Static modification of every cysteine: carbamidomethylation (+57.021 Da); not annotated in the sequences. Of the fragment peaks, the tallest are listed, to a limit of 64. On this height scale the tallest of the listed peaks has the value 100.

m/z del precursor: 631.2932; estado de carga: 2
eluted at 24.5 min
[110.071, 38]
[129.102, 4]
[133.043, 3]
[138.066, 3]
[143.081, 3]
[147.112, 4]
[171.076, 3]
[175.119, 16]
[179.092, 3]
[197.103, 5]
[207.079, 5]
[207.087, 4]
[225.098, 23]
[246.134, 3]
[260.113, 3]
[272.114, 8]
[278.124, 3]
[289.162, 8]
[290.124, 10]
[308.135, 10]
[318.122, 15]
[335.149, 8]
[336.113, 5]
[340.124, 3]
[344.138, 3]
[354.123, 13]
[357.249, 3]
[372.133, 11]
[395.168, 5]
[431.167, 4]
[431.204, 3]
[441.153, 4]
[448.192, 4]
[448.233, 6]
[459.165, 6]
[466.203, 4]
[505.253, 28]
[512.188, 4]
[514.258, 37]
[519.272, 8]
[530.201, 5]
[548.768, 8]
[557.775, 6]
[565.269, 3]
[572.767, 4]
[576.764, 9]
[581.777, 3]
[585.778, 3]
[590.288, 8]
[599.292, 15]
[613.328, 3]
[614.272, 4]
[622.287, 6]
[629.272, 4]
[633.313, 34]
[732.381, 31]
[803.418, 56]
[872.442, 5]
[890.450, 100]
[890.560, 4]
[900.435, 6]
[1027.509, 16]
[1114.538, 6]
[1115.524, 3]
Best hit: M(+15.99)SHSAVNALCR (confidence 0.99)
Modifications: oxidation on M1
Chemical formula: C49H84N18O17S2
Theoretical neutral mass: 1260.5703 Da
Precursor error: +1.2 ppm
Share of listed intensity explained: 83%
From protein: Disco-interacting protein 2 homolog B (DIP2B, Q9P265)
Protein's organism: Homo sapiens
Marked peaks:
175.119,y1 +R
335.149,y2 +C
448.233,y3 +L
519.272,y4 +A
633.313,y5 +N
732.381,y6 +V
803.418,y7 +A
890.450,y8 +S
1027.509,y9 +H
514.258,y9^2
1114.538,y10 +S
557.775,y10^2
372.133,b3 +M(+15.99)SH
459.165,b4 +S
530.201,b5 +A
629.272,b6 +V
318.122,y2-NH3
431.204,y3-NH3
872.442,y8-H2O
505.253,y9-H2O^2
548.768,y10-H2O^2
171.076,b2-CH4SO
308.135,b3-CH4SO
354.123,b3-H2O
395.168,b4-CH4SO
441.153,b4-H2O
466.203,b5-CH4SO
512.188,b5-H2O
565.269,b6-CH4SO
207.079,a2
344.138,a3
431.167,a4
599.292,parent-CH4SO^2
622.287,parent-H2O^2
197.103,int SH-CO
207.087,int SH-H2O
225.098,int SH
110.071,H immonium
133.043,C(cam) immonium

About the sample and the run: Sample organism: Homo sapiens. Recorded for this sample: clinical group: histologically normal; time: adult; material: retina; extract: basic reversed-phase peptide fractionation; method: basic reversed-phase fractionation, LTQ Orbitrap Elite; fraction: 05. Proteins were digested with trypsin. Fragmentation technique: HCD.